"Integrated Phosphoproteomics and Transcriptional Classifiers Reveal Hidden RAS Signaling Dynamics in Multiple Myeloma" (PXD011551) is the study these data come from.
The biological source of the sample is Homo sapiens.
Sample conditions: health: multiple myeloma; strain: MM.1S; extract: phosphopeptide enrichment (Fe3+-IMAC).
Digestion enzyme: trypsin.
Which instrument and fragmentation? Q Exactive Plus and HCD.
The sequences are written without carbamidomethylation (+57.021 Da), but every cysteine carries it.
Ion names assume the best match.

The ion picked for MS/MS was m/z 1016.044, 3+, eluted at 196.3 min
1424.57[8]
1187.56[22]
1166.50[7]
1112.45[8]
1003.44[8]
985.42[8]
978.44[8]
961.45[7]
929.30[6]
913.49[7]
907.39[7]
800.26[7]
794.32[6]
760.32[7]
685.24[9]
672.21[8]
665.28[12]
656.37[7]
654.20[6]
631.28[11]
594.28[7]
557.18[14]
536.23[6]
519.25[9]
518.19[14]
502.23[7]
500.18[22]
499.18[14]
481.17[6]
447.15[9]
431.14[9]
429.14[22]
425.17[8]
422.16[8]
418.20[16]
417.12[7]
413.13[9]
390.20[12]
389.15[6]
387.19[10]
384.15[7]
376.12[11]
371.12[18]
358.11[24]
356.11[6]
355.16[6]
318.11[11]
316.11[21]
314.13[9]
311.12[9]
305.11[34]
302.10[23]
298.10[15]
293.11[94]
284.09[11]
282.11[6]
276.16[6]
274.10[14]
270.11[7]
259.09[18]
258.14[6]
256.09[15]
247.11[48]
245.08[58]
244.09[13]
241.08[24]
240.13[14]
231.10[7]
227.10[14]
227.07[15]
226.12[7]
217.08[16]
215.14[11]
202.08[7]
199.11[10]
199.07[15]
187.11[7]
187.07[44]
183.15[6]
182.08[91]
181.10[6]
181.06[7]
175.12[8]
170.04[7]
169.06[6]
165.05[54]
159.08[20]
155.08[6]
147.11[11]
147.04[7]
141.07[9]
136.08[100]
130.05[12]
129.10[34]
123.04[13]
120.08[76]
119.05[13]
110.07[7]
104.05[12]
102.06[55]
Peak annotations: 182.08 (y1), 311.12 (y2), 245.08 (b2), 376.12 (b3), 447.15 (b4), 518.19 (b5), 631.28 (b6), 760.32 (b7), 1003.44 (b9), 1166.50 (b10), 293.11 (y2-H2O), 422.16 (y3-H2O), 227.07 (b2-H2O), 358.11 (b3-H2O), 429.14 (b4-H2O), 500.18 (b5-H2O), 985.42 (b9-H2O), 102.06 (a1), 217.08 (a2), 244.09 (internal GAD), 284.09 (internal DGE-H2O), 298.10 (internal EGE-H2O), 302.10 (internal DGE), 316.11 (internal EGE), 318.11 (internal DMA), 389.15 (internal DMAA), 417.12 (internal DGED), 431.14 (internal GEDE), 536.23 (internal EKDY), 104.05 (imm(M)), 136.08 (imm(Y))
Best match: EDMAALEKDYEEVGADS[Phospho]ADGEDEGEEY (80%); alternatively EDMAALEKDY[Phospho]EEVGADSADGEDEGEEY (10%)
Too few site-determining ions to place the modification firmly.
Protein: Tubulin alpha-1C chain (TUBA1C, Q9BQE3)